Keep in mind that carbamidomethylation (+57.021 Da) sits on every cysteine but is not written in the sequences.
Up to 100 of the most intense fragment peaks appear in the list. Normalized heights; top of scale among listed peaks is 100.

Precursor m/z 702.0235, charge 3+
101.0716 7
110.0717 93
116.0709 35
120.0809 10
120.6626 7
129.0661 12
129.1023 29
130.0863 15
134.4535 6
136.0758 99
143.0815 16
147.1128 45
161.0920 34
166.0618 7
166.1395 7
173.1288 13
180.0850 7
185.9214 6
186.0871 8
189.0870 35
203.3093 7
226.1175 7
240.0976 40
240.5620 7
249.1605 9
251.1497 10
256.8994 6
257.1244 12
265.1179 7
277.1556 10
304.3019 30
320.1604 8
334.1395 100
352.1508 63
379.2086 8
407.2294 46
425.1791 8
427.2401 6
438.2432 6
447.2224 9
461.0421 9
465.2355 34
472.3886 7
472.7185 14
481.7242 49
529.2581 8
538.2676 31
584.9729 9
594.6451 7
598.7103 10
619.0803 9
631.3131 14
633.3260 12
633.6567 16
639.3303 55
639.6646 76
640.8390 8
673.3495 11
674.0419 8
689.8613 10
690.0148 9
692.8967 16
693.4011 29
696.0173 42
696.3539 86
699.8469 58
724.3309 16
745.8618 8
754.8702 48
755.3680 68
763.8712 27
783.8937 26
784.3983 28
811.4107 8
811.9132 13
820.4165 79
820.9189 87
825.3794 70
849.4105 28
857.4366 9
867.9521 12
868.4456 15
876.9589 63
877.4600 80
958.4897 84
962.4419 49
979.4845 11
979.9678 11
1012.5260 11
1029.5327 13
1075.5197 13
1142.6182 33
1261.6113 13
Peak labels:
  147.1128 y1
  407.2294 y3
  538.2676 y4
  724.3309 y6
  825.3794 y7
  962.4419 y8
  481.7242 y8²⁺
  1075.5197 y9
  1261.6113 y11
  631.3131 y11²⁺
  699.8469 y12²⁺
  763.8712 y13²⁺
  820.4165 y14²⁺
  876.9589 y15²⁺
  584.9729 y15³⁺
  958.4897 y16²⁺
  639.3303 y16³⁺
  189.0870 b2
  352.1508 b3
  465.2355 b4
  1029.5327 b9
  1142.6182 b10
  783.8937 b14²⁺
  849.4105 b15²⁺
  979.4845 b17²⁺
  129.1023 y1-H2O
  130.0863 y1-NH3
  472.7185 y8-H2O²⁺
  529.2581 y9-H2O²⁺
  754.8702 y13-H2O²⁺
  755.3680 y13-NH3²⁺
  811.4107 y14-H2O²⁺
  811.9132 y14-NH3²⁺
  867.9521 y15-H2O²⁺
  868.4456 y15-NH3²⁺
  334.1395 b3-H2O
  447.2224 b4-H2O
  1012.5260 b9-NH3
  161.0920 a2
  696.0173 p-H2O³⁺
  696.3539 p-NH3³⁺
  249.1605 internal-YL-CO
  251.1497 internal-IH
  265.1179 internal-TY
  277.1556 internal-YL
  379.2086 internal-IQH
  425.1791 internal-HTGE
  101.0716 imm Q
  110.0717 imm H
  136.0758 imm Y
  639.6646 y16³⁺ isotope
  784.3983 b14²⁺ isotope
  820.9189 y14²⁺ isotope
  877.4600 y15²⁺ isotope
Interpretation: STYLIQHSVIHTGEMPYK
Match probability: 99%
Elemental formula: C95H146N24O28S | Calculated mass: 2103.0459 Da | Mass error: +1.3 ppm | Backbone bonds with an ion: 13 of 17 | Protein match: Zinc finger protein 550 (ZNF550, Q7Z398) | Position in protein: 383-400 | Residues the ladder does not order: S1-T2, S8-V9, G13-E14, P16-Y17

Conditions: Species of origin: Homo sapiens. Conditions of this sample: strain: U2OS; material: cells; method: Q Exactive HF; fraction: F5. Proteolysis was carried out with trypsin. The data were collected using HCD fragmentation.